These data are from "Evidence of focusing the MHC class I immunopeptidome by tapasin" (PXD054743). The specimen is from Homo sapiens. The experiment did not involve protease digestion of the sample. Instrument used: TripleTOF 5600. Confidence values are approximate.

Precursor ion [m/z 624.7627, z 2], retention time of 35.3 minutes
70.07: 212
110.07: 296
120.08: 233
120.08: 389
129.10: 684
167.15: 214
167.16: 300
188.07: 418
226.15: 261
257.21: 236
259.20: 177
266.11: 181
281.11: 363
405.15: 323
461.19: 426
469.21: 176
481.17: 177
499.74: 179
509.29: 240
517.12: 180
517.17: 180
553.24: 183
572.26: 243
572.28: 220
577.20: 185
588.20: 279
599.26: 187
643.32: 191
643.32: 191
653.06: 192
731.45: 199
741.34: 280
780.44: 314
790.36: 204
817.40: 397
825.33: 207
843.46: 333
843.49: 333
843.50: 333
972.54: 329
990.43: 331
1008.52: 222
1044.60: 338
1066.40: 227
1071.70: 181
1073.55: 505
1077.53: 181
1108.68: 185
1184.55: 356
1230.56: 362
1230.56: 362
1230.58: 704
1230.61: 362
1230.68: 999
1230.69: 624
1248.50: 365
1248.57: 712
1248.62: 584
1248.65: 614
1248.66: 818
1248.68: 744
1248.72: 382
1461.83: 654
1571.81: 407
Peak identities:
* 281.11 = y2 +DF
* 572.28 = y4 +YK
* 643.32 = y5 +A
* 790.36 = y6 +M[+15.9949]
* 990.43 = y8 +AE
* 588.20 = b5-H2O
* 1066.40 = b9-NH3
* 120.08 = F immonium
Top hit: EEAEM[+15.9949]AYKDF
ID confidence: 0.90
Modifications: oxidation on M5; Monoisotopic mass: 1247.5016 Da; Mass error: +7.4 ppm; Share of listed intensity explained: 9%; Bond coverage: 5 of 9; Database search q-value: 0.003; Protein match: Polymeric immunoglobulin receptor (PIGR, P01833); Measured neutral mass: 1247.511 Da